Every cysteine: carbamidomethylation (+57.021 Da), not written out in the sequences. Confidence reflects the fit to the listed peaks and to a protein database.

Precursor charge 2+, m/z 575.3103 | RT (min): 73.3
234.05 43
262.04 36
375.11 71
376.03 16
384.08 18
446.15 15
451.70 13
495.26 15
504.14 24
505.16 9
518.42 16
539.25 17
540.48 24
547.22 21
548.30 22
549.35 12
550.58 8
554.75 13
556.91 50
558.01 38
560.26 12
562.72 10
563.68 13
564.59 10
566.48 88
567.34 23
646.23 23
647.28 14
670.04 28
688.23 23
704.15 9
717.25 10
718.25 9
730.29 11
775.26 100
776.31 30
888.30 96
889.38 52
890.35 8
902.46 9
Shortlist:
1) NFIEVTDALK [confident]
Modifications: none; Formula: C52H84N12O17; Error: -1.5 ppm; Intensity explained: 61%; Backbone bonds with an ion: 6 of 9; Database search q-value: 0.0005; Order taken from the database: D7-K10
Explained peaks: 775.26 is y7; 888.30 is y8; 566.48 is prec-H2O^2; 375.11 is b3; 889.38 is y8 iso1; 234.05 is a2; 262.04 is b2; 776.31 is y7 iso1; 504.14 is b4; 646.23 is y6; 547.22 is y5; 376.03 is b3 iso1; 518.42 is y9^2; 446.15 is y4; 505.16 is b4 iso1; 704.15 is b6

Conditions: The sample originates from Pieris rapae rapae. Sample conditions: health: wild-caught adult male. Proteolysis: trypsin. Tandem mass spectra were obtained on Orbitrap Fusion Lumos by means of CID fragmentation. Fragment masses are of low resolution, good to about 0.5 m/z.